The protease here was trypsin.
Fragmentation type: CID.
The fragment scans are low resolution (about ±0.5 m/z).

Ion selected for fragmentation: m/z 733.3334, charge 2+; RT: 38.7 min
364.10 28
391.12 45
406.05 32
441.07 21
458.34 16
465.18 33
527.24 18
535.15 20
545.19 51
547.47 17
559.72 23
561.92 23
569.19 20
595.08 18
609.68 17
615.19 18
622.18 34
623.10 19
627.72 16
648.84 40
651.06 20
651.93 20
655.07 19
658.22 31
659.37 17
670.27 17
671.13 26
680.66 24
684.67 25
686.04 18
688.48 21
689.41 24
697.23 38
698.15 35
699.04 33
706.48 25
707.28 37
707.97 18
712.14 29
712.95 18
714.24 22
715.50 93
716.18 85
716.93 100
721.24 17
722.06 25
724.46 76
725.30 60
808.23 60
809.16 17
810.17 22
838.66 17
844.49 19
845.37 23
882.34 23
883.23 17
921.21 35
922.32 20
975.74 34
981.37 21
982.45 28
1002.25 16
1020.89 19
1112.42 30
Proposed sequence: SAVDTALADSEC[Carbamidomethyl]AR (prob. 0.99)
Modified residues: carbamidomethylation on C12
Theoretical neutral mass: 1464.6515 Da
Cleavages seen: 5 of 13
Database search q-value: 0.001
Measured neutral mass: 1464.652 Da
Order taken from the database: S1-A6, A8-D9, C12-R14
Fragment annotation: 406.05 [y3]; 527.24 [b6-H2O]; 535.15 [y4]; 545.19 [b6]; 622.18 [y5]; 658.22 [b7]; 659.37 [b7 13C]; 724.46 [precursor-H2O(2+)]; 808.23 [y7]; 809.16 [y7 13C]; 921.21 [y8]; 922.32 [y8 13C]